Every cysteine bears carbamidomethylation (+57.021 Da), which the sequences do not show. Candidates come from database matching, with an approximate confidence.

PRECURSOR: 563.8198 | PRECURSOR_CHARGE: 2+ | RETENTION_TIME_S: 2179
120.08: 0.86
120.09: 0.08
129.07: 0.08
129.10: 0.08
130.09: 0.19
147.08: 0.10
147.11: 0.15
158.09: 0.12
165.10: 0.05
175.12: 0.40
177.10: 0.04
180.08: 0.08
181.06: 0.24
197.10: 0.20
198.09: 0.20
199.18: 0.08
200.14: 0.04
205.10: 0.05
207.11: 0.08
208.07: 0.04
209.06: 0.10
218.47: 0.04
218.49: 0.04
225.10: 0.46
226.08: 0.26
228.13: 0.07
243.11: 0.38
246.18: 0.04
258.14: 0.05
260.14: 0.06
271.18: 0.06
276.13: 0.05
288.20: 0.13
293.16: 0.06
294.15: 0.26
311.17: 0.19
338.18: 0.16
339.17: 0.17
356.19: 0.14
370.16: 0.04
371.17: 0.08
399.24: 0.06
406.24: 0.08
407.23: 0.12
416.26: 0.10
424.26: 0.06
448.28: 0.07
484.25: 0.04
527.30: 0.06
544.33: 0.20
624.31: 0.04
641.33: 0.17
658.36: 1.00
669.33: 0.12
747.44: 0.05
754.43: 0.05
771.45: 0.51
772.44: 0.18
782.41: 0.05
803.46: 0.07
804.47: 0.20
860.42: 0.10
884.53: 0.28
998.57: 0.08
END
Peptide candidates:
* QNLINQQLR - 99%
Modifications: none
Molecular formula: C47H83N17O15
Cleavages seen: 8 of 8
Observed mass: 1125.625 Da
Stretches of unproven order: none
Peak identities: [(175.12, "y(1)"), (288.20, "y(2)"), (416.26, "y(3)"), (544.33, "y(4)"), (658.36, "y(5)"), (771.45, "y(6)"), (884.53, "y(7)"), (998.57, "y(8)"), (243.11, "b(2)"), (356.19, "b(3)"), (158.09, "y(1)-NH3"), (271.18, "y(2)-NH3"), (399.24, "y(3)-NH3"), (527.30, "y(4)-NH3"), (641.33, "y(5)-NH3"), (754.43, "y(6)-NH3"), (225.10, "b(2)-H2O"), (226.08, "b(2)-NH3"), (338.18, "b(3)-H2O"), (339.17, "b(3)-NH3"), (200.14, "int. NL-CO"), (228.13, "int. NL"), (371.17, "int. NQQ"), (484.25, "int. INQQ")]

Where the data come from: The study covers Candida albicans and Proteus mirabilis HI4320. Sample conditions: strain: HI4320; medium: KBM cell culture medium; treatment: none (unconditioned medium); time: 5 h. Digestion of the proteins employed trypsin. Measurements were performed with Q Exactive HF as the instrument.